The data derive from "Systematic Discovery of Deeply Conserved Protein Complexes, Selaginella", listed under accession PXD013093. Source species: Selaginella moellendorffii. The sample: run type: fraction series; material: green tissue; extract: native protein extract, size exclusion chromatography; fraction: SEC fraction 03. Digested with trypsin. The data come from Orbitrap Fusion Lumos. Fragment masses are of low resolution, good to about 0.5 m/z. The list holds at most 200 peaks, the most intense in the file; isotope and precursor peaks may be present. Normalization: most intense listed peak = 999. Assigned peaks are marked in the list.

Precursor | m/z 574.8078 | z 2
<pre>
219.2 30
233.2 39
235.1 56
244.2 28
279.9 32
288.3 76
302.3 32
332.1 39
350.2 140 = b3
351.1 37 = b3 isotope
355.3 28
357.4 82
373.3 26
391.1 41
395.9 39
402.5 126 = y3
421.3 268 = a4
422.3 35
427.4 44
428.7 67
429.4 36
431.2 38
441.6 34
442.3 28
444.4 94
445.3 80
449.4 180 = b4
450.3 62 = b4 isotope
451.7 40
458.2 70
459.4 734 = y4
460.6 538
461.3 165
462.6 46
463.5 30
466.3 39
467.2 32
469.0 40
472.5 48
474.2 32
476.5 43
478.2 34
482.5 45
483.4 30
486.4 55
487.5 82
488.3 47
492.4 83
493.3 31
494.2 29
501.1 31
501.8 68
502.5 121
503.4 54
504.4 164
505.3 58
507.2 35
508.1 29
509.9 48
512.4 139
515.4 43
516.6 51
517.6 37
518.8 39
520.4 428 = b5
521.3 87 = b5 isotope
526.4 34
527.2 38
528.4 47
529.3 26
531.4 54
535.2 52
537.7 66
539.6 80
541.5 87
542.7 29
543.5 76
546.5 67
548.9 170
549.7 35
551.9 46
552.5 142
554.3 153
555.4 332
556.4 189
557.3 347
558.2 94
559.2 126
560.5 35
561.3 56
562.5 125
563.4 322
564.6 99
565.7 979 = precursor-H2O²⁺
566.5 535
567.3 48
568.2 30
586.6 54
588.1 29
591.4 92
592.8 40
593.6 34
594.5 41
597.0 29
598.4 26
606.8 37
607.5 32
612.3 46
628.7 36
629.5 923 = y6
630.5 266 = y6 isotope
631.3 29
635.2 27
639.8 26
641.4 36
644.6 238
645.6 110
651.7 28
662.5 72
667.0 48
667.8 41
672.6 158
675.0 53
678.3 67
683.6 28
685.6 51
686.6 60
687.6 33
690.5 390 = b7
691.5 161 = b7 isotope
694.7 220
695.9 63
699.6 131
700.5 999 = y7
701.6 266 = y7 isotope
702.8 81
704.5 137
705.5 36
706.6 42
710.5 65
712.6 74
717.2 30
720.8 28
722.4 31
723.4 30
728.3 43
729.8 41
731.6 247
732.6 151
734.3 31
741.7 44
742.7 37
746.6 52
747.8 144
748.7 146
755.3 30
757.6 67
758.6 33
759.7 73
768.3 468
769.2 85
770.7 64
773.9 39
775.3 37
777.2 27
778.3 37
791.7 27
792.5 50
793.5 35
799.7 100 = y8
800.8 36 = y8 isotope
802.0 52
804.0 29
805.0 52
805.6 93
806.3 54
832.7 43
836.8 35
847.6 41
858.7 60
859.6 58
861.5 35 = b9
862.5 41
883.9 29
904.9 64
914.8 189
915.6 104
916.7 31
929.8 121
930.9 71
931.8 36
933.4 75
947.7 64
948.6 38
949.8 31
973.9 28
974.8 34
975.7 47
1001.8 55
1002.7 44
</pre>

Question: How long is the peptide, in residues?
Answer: It has 11 residues.

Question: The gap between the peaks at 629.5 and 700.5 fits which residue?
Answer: The observed gap, 71.0, agrees with the residue mass of alanine (A), 71.0.

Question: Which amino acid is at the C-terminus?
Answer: Residue: arginine (R).

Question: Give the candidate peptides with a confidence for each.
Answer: FSDVAGLGNIR 99%

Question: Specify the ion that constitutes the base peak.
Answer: The ion y7 accounts for m/z 700.5: the last 7 residues (AGLGNIR), charge 1+.

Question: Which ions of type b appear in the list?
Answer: b3, b4, b5, b7 and b9.

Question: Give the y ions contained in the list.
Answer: y3, y4, y6, y7 and y8.

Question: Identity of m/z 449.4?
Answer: m/z 449.4 is identified as b4, representing the first 4 residues (FSDV), charge 1+.